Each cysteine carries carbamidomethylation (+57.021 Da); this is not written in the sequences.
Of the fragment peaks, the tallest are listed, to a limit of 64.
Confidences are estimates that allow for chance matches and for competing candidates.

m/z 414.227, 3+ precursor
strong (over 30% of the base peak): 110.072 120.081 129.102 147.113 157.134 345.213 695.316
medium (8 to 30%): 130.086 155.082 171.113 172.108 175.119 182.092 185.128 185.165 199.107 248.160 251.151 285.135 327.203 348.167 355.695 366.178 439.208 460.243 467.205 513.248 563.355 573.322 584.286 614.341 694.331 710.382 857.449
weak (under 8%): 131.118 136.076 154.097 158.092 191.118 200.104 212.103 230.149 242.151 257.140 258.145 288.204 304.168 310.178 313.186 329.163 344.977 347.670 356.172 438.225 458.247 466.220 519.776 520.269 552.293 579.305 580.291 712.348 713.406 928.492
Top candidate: ALQAFHLDPTK
Chance of being right: 0.99
Elemental formula: C57H89N15O16
Calculated monoisotopic mass: 1239.6612 Da
Intensity explained: 67%
Bond coverage: 9 of 10
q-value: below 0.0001
Taxon: Solanum lycopersicum
Fragment ions:
| m/z | ion |
|---|---|
| 147.113 | y(1) +K |
| 248.160 | y(2) +T |
| 345.213 | y(3) +P |
| 460.243 | y(4) +D |
| 573.322 | y(5) +L |
| 710.382 | y(6) +H |
| 355.695 | y(6) 2+ |
| 857.449 | y(7) +F |
| 928.492 | y(8) +A |
| 185.128 | b(2) +AL |
| 313.186 | b(3) +Q |
| 129.102 | y(1)-H2O |
| 130.086 | y(1)-NH3 |
| 230.149 | y(2)-H2O |
| 327.203 | y(3)-H2O |
| 519.776 | y(9)-H2O 2+ |
| 520.269 | y(9)-NH3 2+ |
| 157.134 | a(2) |
| 171.113 | internal PT-CO |
| 172.108 | internal QA-CO |
| 199.107 | internal PT |
| 200.104 | internal QA |
| 242.151 | internal LQ |
| 251.151 | internal HL |
| 257.140 | internal FH-CO |
| 285.135 | internal FH |
| 356.172 | internal AFH |
| 366.178 | internal HLD |
| 513.248 | internal FHLD |
| 110.072 | H immonium |
| 120.081 | F immonium |

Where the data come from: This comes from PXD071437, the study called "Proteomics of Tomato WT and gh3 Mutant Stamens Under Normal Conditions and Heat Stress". The sample derives from Solanum lycopersicum. Conditions of this sample: strain: Micro-Tom; material: stamens from 10 mm floral buds. Proteins were subjected to digestion with trypsin. For these measurements the instrument was Q Exactive.